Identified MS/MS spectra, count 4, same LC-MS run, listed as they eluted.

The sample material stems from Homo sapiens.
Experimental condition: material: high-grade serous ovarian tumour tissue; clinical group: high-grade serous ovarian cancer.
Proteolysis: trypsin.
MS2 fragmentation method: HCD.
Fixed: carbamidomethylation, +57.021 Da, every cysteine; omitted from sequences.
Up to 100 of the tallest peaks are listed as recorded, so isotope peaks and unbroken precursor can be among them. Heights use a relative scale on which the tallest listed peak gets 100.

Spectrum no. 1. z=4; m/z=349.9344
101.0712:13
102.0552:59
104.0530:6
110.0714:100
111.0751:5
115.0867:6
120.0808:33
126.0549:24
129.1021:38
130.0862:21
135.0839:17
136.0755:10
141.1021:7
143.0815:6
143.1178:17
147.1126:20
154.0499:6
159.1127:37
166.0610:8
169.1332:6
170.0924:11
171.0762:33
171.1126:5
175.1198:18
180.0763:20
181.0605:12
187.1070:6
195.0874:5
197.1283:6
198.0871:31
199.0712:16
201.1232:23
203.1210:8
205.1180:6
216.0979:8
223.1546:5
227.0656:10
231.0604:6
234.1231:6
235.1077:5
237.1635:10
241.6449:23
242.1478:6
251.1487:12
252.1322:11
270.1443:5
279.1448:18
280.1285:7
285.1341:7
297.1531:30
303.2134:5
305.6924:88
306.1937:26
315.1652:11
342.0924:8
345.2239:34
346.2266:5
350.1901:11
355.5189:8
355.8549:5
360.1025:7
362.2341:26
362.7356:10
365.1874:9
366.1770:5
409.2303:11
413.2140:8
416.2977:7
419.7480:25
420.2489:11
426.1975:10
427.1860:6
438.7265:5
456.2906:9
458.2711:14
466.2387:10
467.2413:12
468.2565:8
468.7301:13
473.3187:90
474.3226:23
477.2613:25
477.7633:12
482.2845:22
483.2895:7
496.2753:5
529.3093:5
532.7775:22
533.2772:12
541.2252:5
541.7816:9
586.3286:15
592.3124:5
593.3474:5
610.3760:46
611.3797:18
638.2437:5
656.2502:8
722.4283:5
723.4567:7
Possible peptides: {"QSVEN[Deamidated]DIHGLRK": "99%"}
Modifications: deamidation on N5
Bond coverage: 10 of 11
Peak annotations: a1 at 101.07, immonium E at 102.06, immonium H at 110.07, immonium H+i at 111.08, y1-H2O at 129.10, y1-NH3 at 130.09, int(GL-CO) at 143.12, y1 at 147.11, int(SV-CO) at 159.11, int(GL) at 171.11, int(SV) at 187.11, int(HG) at 195.09, b2-H2O at 198.09, b2-NH3 at 199.07, b2 at 216.10, int(IH-CO) at 223.15, int(N[Deamidated]D) at 231.06, y4^2 at 237.16, int(IH) at 251.15, b3-H2O at 297.15, y2 at 303.21, y5^2 at 305.69, y5^2+i at 306.19, b3 at 315.17, int(EN[Deamidated]D-H2O) at 342.09, int(EN[Deamidated]D) at 360.10, y6^2 at 362.23, y6^2+i at 362.74, int(DIH) at 366.18, y3 at 416.30, y7^2 at 419.75, y7^2+i at 420.25, b4-H2O at 426.20, b4-NH3 at 427.19, y4-NH3 at 456.29, y8-H2O^2 at 468.26, y4 at 473.32, y4+i at 474.32, y8^2 at 477.26, y8^2+i at 477.76, y9-H2O^2 at 532.78, y9-H2O^2+i at 533.28, b5-H2O at 541.23, y9^2 at 541.78, y5-NH3 at 593.35, y5 at 610.38, y5+i at 611.38, b6-H2O at 656.25, y6 at 723.46

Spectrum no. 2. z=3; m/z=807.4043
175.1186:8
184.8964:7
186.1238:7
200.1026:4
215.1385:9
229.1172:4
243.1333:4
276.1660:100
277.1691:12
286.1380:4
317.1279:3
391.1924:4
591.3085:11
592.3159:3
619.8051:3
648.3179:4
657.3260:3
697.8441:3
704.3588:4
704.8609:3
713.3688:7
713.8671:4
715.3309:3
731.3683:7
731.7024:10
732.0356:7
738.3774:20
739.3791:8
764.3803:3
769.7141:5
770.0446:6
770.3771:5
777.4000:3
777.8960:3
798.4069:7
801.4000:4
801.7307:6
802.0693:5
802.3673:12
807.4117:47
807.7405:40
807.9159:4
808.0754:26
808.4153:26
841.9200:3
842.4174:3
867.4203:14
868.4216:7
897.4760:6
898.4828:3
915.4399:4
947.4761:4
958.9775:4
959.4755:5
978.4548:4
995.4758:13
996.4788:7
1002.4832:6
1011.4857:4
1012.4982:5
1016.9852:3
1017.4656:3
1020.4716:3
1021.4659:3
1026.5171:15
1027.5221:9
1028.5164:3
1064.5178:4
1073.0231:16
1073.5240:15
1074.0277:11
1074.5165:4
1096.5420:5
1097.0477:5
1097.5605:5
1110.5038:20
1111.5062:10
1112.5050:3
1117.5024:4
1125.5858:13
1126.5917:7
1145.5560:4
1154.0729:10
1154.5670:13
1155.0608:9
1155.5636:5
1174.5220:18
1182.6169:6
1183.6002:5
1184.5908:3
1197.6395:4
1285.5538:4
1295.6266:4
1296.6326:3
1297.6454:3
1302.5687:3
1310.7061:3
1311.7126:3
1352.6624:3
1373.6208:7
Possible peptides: {"LN[Deamidated]GLENRVEVGKDQEFTVDTR": "99%"}
Modifications: deamidation on N2
Bond coverage: 17 of 20
Peak annotations: y1 at 175.12, int(GK) at 186.12, int(LE-CO) at 215.14, b2 at 229.12, int(LE) at 243.13, y2 at 276.17, y2+i at 277.17, b3 at 286.14, y3 at 391.19, y5 at 591.31, y5+i at 592.32, y10^2 at 619.81, y11^2 at 648.32, y12^2 at 697.84, b13-H2O^2 at 704.36, b13-H2O^2+i at 704.86, b13^2 at 713.37, b13^2+i at 713.87, y19^3 at 731.37, y19^3+i at 731.70, y19^3+2i at 732.04, y6 at 738.38, y6+i at 739.38, y20^3 at 769.71, y20^3+i at 770.04, y20^3+2i at 770.38, b14^2 at 777.40, b14^2+i at 777.90, b7 at 798.41, precursor-H2O^3 at 801.40, precursor-H2O^3+i at 801.73, precursor-H2O^3+2i at 802.07, b15^2 at 841.92, b15^2+i at 842.42, y7 at 867.42, y7+i at 868.42, b8 at 897.48, b8+i at 898.48, b16^2 at 915.44, y8-NH3 at 978.45, y8 at 995.48, y8+i at 996.48, y17-H2O^2 at 1002.48, y17^2 at 1011.49, b9 at 1026.52, b9+i at 1027.52, b9+2i at 1028.52, b19-NH3^2 at 1064.52, b19^2 at 1073.02, b19^2+i at 1073.52, b19^2+2i at 1074.03, y19^2 at 1096.54, y19^2+i at 1097.05, y9 at 1110.50, y9+i at 1111.51, y9+2i at 1112.51, b10 at 1125.59, b10+i at 1126.59, y20-NH3^2 at 1145.56, y20^2 at 1154.07, y20^2+i at 1154.57, y20^2+2i at 1155.06, y20^2+3i at 1155.56, b11 at 1182.62, y11 at 1295.63, y11+i at 1296.63, y11+2i at 1297.65, b12 at 1310.71, b12+i at 1311.71

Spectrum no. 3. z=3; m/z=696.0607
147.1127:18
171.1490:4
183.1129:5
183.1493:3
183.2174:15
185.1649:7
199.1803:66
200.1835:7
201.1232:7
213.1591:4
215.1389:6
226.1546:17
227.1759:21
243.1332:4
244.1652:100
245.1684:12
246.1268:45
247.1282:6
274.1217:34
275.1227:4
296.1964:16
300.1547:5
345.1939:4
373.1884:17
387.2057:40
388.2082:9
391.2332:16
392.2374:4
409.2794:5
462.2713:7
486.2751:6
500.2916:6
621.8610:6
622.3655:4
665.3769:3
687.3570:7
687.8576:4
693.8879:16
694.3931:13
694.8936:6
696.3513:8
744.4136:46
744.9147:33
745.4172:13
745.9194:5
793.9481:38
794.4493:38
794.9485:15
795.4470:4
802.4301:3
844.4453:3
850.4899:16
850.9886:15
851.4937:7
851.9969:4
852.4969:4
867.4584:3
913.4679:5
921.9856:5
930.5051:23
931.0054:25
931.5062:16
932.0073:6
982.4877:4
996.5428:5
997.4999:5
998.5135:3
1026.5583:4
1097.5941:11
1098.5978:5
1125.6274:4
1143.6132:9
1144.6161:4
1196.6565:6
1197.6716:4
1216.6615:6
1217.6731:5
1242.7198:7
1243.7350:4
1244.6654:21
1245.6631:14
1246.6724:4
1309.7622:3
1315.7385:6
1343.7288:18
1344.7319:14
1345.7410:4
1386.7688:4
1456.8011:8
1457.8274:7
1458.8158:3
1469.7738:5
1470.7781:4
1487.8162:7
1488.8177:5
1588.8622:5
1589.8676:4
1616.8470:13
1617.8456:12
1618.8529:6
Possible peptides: {"LICLVTGSPSIRDVIAFPK": "99%"}
Modifications: only the fixed ones
Bond coverage: 11 of 18
Peak annotations: y1 at 147.11, int(VT-H2O) at 183.11, int(LV-CO) at 185.16, a2 at 199.18, a2+i at 200.18, int(VT) at 201.12, int(LV) at 213.16, y2-H2O at 226.15, b2 at 227.18, y2 at 244.17, y2+i at 245.17, int(IC-CO) at 246.13, int(IC-CO)+i at 247.13, int(IC) at 274.12, int(IC)+i at 275.12, int(CLV) at 373.19, b3 at 387.21, b3+i at 388.21, y3 at 391.23, y3+i at 392.24, y4 at 462.27, int(ICLV) at 486.28, b4 at 500.29, y11^2 at 621.86, y11^2+i at 622.37, y12^2 at 665.38, y13^2 at 693.89, y13^2+i at 694.39, y13^2+2i at 694.89, y14^2 at 744.41, y14^2+i at 744.91, y14^2+2i at 745.42, y14^2+3i at 745.92, y15^2 at 793.95, y15^2+i at 794.45, y15^2+2i at 794.95, y15^2+3i at 795.45, b8 at 844.45, y16^2 at 850.49, y16^2+i at 850.99, y16^2+2i at 851.49, y16^2+3i at 852.00, y17-NH3^2 at 921.99, y17^2 at 930.51, y17^2+i at 931.01, y17^2+2i at 931.51, y17^2+3i at 932.01, y11 at 1242.72, y13 at 1386.77, y14 at 1487.82, y14+i at 1488.82

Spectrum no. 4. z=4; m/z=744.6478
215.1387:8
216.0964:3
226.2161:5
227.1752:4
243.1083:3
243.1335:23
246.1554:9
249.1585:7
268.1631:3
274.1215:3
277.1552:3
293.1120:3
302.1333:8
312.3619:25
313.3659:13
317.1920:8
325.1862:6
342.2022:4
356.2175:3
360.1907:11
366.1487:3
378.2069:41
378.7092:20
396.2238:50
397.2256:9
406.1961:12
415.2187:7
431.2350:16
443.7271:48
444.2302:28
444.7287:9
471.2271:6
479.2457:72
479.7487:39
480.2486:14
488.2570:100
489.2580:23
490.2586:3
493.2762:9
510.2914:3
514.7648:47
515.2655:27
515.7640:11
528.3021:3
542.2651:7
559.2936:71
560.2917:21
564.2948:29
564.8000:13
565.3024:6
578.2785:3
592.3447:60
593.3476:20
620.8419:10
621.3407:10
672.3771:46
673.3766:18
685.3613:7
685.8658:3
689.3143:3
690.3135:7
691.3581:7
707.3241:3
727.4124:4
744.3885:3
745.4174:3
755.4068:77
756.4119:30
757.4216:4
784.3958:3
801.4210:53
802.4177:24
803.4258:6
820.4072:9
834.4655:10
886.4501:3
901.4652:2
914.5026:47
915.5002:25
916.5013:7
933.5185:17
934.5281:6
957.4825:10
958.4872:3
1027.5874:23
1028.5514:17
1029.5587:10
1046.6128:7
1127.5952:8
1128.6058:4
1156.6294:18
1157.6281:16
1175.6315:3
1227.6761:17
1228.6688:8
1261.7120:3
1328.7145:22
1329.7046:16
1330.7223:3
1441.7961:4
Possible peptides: {"IGVGAPVYMAAVLEYLTAEILELAGNAAR": "85%", "something unlisted": "15%"}
Modifications: none
Bond coverage: 13 of 28
Peak annotations: int(AGN) at 243.11, y2 at 246.16, int(APV) at 268.16, int(MAA) at 274.12, int(TAE) at 302.13, y3 at 317.19, int(VGAP) at 325.19, int(VLE) at 342.20, int(EIL) at 356.22, int(PVY) at 360.19, int(YMA) at 366.15, int(LEY) at 406.20, int(LTAE) at 415.22, y4 at 431.24, y5-NH3 at 471.23, y5 at 488.26, y5+i at 489.26, y5+2i at 490.26, y6-NH3 at 542.27, y6 at 559.29, y6+i at 560.29, y7 at 672.38, y7+i at 673.38, y8-NH3 at 784.40, y8 at 801.42, y8+i at 802.42, y8+2i at 803.43, y9 at 914.50, y9+i at 915.50, y9+2i at 916.50, y10 at 1027.59, y11 at 1156.63, y11+i at 1157.63, y12 at 1227.68, y12+i at 1228.67, y13 at 1328.71, y14 at 1441.80